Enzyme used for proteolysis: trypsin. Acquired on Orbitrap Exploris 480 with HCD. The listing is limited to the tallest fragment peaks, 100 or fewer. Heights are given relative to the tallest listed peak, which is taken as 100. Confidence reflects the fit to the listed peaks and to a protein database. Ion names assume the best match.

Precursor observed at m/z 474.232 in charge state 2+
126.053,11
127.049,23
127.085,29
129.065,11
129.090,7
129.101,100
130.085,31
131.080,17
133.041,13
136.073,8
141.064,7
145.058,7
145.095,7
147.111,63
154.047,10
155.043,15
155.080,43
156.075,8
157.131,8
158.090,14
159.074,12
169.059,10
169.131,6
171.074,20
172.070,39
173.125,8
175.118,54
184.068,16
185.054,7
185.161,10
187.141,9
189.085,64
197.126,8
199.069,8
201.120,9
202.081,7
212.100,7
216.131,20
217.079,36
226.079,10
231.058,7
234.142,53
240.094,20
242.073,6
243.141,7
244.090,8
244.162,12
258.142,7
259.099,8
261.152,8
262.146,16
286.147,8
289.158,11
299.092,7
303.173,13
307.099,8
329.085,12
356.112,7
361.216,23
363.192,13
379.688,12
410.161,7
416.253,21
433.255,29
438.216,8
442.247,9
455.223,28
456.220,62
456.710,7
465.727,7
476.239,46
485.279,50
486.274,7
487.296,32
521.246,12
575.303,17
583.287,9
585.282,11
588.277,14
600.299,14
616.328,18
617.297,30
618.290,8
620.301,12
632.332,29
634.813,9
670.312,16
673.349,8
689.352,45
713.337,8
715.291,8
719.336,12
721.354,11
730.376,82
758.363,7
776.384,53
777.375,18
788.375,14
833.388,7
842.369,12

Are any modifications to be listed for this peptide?
No modification to report.

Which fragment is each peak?
| m/z | ion |
|---|---|
| 175.12 | y(1) |
| 262.15 | y(2) |
| 361.22 | y(3) |
| 476.24 | y(4) |
| 575.30 | y(5) |
| 632.33 | y(6) |
| 689.35 | y(7) |
| 776.38 | y(8) |
| 172.07 | b(2) |
| 259.10 | b(3) |
| 158.09 | y(1)-NH3 |
| 758.36 | y(8)-H2O |
| 379.69 | y(8)-H2O++ |
| 155.04 | b(2)-NH3 |
| 242.07 | b(3)-NH3 |
| 299.09 | b(4)-NH3 |
| 356.11 | b(5)-NH3 |

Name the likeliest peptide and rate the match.
- GNSGGVDVSR: near certain

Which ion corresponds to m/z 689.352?
The signal at m/z 689.352 is annotated y(7): the last 7 residues (GGVDVSR), charge 1+.